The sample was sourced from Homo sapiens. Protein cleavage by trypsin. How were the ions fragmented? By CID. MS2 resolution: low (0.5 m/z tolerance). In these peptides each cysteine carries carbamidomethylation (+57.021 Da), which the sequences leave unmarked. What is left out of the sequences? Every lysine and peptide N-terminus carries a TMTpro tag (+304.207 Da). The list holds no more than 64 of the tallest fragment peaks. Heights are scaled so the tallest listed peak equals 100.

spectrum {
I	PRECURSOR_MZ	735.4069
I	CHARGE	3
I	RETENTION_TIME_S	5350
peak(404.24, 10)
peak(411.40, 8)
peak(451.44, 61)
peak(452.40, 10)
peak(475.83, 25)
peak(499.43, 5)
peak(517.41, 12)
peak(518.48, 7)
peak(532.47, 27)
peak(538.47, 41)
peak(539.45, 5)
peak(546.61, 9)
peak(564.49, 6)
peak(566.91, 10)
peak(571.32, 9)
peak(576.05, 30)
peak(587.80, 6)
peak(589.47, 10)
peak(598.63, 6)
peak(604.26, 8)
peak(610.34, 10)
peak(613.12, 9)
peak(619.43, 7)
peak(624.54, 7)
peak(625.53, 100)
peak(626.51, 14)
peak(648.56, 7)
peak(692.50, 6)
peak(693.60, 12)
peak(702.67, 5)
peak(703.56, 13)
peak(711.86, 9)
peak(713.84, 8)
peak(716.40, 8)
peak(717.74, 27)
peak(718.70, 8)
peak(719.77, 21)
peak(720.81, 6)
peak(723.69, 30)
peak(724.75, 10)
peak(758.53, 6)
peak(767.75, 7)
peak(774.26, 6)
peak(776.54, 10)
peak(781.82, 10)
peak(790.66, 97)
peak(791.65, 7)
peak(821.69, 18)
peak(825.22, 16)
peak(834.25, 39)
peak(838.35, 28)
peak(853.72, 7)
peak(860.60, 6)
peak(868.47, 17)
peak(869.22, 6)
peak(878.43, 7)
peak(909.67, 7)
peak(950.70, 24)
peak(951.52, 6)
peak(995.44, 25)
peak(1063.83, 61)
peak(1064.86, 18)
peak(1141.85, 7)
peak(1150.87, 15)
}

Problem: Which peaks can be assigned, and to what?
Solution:
451.44: y(1)
538.47: y(2)
625.53: y(3)
853.72: y(5)
1141.85: y(8)
571.32: y(8) 2+
692.50: y(10) 2+
546.61: b(3)
693.60: b(4)
821.69: b(5)
950.70: b(6)
1063.83: b(7)
532.47: b(7) 2+
1150.87: b(8)
576.05: b(8) 2+
790.66: b(12) 2+
834.25: b(13) 2+
781.82: b(12)-H2O 2+
825.22: b(13)-H2O 2+
452.40: y(1) M+1
539.45: y(2) M+1
626.51: y(3) M+1
951.52: b(6) M+1
1064.86: b(7) M+1

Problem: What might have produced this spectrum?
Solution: GALFQEISSNDISSK
How sure: 99%
Other possibilities: none found